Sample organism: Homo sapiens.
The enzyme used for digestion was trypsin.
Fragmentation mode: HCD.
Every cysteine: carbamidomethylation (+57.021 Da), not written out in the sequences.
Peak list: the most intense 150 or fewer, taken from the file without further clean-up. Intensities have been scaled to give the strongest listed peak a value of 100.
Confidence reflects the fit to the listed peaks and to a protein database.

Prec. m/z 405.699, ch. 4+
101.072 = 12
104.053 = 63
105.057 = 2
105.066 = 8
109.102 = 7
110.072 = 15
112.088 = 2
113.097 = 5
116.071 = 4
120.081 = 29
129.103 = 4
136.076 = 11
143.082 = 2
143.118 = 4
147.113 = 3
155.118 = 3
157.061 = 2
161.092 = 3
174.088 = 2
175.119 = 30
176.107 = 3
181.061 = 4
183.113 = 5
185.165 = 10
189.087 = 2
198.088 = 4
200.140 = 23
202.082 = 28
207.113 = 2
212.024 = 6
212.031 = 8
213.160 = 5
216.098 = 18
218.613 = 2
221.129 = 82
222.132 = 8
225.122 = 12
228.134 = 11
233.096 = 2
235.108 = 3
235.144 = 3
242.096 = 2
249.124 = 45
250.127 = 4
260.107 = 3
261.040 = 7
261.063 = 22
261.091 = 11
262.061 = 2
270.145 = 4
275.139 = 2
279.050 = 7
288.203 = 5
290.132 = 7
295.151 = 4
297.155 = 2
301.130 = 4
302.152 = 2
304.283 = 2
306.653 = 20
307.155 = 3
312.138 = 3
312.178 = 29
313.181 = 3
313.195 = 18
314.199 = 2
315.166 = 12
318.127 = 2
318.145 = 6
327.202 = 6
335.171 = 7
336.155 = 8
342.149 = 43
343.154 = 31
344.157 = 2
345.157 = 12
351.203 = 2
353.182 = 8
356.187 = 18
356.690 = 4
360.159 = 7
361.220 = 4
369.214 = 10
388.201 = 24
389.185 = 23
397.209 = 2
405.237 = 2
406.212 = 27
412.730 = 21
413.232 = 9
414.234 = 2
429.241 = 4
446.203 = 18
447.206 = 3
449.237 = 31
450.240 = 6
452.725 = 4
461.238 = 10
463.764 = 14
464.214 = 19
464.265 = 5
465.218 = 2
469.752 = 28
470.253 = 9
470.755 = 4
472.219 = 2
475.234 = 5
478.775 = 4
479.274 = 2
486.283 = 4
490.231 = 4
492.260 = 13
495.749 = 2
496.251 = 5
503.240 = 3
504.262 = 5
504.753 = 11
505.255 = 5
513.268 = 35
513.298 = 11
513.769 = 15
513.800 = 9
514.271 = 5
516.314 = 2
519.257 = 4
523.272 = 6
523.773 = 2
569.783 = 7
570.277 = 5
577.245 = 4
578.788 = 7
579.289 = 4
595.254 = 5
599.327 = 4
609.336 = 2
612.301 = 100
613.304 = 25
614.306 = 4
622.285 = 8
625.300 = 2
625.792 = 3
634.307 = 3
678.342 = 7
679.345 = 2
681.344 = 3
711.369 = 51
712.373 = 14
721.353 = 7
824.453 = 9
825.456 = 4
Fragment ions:
- 175.119: y1 +R
- 312.178: y2 +H
- 449.237: y3 +H
- 225.122: y3^2
- 612.301: y4 +Y
- 306.653: y4^2
- 711.369: y5 +V
- 356.187: y5^2
- 824.453: y6 +L
- 412.730: y6^2
- 469.752: y7^2 +N
- 513.268: y8^2 +S
- 578.788: y9^2 +M
- 249.124: b2 +TF
- 336.155: b3 +S
- 464.214: b4 +Q
- 595.254: b5 +M
- 295.151: y2-NH3
- 461.238: y7-NH3^2
- 504.262: y8-H2O^2
- 504.753: y8-NH3^2
- 569.783: y9-H2O^2
- 570.277: y9-NH3^2
- 634.307: y10-NH3^2
- 318.145: b3-H2O
- 446.203: b4-H2O
- 577.245: b5-H2O
- 221.129: a2
- 174.088: int SN-CO
- 185.165: int LV-CO
- 198.088: int SQ-H2O
- 200.140: int NL-CO
- 202.082: int SN
- 207.113: int FS-CO
- 213.160: int LV
- 216.098: int SQ
- 228.134: int NL
- 235.108: int FS
- 260.107: int QM
- 297.155: int SNL-H2O
- 301.130: int YH
- 315.166: int SNL
- 327.202: int NLV
- 414.234: int SNLV
- 101.072: imm(Q)
- 104.053: imm(M)
- 110.072: imm(H)
- 112.088: imm(R-NH3)
- 120.081: imm(F)
- 136.076: imm(Y)
- 105.057: imm(M) M+1
- 222.132: a2 M+1
- 250.127: b2 M+1
- 307.155: y4^2 M+1
- 313.181: y2 M+1
- 356.690: y5^2 M+1
- 413.232: y6^2 M+1
- 447.206: b4-H2O M+1
- 450.240: y3 M+1
- 465.218: b4 M+1
- 470.253: y7^2 M+1
- 470.755: y7^2 M+2
- 505.255: y8-NH3^2 M+1
- 513.769: y8^2 M+1
- 514.271: y8^2 M+2
- 579.289: y9^2 M+1
- 613.304: y4 M+1
- 614.306: y4 M+2
- 712.373: y5 M+1
- 825.456: y6 M+1
Call: TFSQMSNLVYHHR (0.99)
Modifications: none; Calculated mass: 1618.7674 Da; Taxon: Homo sapiens; Precursor neutral mass: 1618.767 Da